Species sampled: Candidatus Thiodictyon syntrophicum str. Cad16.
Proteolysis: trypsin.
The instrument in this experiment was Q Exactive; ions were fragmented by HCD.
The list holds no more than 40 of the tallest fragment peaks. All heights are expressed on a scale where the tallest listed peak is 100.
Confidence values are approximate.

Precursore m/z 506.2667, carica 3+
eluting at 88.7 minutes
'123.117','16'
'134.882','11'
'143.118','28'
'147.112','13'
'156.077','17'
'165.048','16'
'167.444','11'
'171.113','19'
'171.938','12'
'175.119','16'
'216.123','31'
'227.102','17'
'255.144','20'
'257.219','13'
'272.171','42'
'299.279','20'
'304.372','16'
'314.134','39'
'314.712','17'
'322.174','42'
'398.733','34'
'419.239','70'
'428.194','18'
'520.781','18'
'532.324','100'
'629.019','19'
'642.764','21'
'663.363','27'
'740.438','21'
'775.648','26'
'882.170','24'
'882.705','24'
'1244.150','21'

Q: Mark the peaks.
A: y1 at 175.119, y2 at 272.171, y3 at 419.239, y4 at 532.324, y5 at 663.363, b2 at 171.113, y2-NH3 at 255.144, a2 at 143.118, PES internal at 314.134

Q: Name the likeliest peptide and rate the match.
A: VAPESLEQMLFPR
Confidence: confident, 99%
Runners-up: none found

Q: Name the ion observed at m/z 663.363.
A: The signal at m/z 663.363 is annotated y5: the last 5 residues (MLFPR), charge 1+.